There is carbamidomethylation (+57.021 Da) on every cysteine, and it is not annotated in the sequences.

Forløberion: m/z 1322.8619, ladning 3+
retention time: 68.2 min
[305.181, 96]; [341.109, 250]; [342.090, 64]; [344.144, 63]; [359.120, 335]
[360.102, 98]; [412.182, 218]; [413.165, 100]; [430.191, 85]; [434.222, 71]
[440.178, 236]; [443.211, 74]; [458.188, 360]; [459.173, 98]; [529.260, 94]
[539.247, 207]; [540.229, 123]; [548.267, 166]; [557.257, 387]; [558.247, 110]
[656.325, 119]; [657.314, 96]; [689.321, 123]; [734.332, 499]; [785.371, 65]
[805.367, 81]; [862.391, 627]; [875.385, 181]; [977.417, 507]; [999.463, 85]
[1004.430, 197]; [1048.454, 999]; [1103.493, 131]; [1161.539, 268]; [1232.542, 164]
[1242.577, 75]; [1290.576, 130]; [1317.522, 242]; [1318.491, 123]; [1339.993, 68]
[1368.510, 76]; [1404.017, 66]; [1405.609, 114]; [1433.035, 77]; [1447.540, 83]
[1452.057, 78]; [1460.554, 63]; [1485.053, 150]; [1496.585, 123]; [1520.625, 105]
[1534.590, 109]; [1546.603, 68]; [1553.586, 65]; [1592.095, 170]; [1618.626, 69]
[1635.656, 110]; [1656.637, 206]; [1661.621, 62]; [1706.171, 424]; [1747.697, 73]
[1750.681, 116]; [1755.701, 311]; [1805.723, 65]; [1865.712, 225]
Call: EDDVVVEDVKDGEEEDDDEDDEDVEVEGEGGNENAK, probability 90%
Modified residues: none
Monoisotopic mass: 3965.5578 Da
Order not shown by the fragments: E1-D3, E7-E19, D20-D23, G28-E29, G30-K36
Matched peaks:
1004.430 y10
875.385 y9
1232.542 y12
1103.493 y11
540.229 b5-H2O
689.321 y7
1318.491 b23++
558.247 b5
360.102 b3
459.173 b4
657.314 b6
1546.603 b27++
1805.723 y17
342.090 b3-H2O

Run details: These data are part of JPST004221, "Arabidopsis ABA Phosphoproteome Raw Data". The sample derives from Arabidopsis thaliana. Conditions of this sample: strain: Col-0; genotype: wild type; material: root; treatment: abscisic acid (ABA); dose: 50 µM; time: 0 min; extract: phosphopeptide enrichment (HAMMOC). The proteins were cleaved with trypsin. Fragment spectra were generated by HCD and measured on Q Exactive.